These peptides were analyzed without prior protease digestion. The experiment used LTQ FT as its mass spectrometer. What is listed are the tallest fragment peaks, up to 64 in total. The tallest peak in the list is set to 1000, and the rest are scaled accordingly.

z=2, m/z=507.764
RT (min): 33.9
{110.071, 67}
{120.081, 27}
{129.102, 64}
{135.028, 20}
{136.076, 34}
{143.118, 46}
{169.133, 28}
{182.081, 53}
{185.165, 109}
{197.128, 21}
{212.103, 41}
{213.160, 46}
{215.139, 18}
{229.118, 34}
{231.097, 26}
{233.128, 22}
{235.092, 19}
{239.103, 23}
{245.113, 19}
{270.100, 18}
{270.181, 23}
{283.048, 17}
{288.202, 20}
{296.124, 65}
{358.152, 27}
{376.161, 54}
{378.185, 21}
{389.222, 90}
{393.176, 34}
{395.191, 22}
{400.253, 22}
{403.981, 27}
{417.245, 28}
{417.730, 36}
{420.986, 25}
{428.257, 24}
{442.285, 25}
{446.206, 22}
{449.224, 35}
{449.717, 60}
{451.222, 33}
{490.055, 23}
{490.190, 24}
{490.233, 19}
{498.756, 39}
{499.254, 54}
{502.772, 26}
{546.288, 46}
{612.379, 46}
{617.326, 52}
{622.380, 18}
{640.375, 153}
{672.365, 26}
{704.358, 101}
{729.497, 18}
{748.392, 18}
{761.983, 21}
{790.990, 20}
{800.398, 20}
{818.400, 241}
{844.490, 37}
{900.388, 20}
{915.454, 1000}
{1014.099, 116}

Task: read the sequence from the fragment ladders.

The precursor's neutral mass is 1013.513 Da, given m/z 507.764 and charge 2+.

Take water plus a proton (19.018) as the start and read the y series from the C-terminus:
y2 288.202: +269.184 = maybe L/I + R; order not shown
y3 417.245: +129.043 = E
y4 546.288: +129.043 = E
y5 617.326: +71.038 = A
y6 704.358: +87.032 = S
y7 818.400: +114.042 = N
y8 915.454: +97.054 = P
The gap from the last y ion to the whole peptide (MH+) is 99.07, which corresponds to V

Sequence with mass gaps: VPNSAEE[269.184 Da].

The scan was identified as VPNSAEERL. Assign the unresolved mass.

269.184 Da is RL, whose residues add up to 269.185.
The whole peptide comes to 1013.514 Da, against 1013.513 measured.

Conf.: near certain, 99%
Peak annotations: y2 at 288.202; y3 at 417.245; y4 at 546.288; y5 at 617.326; y6 at 704.358; y7 at 818.400; y8 at 915.454; b2 at 197.128; y8-H2O^2 at 449.224; y8-NH3^2 at 449.717; a2 at 169.133; precursor-H2O^2 at 498.756; precursor-NH3^2 at 499.254; int. PN at 212.103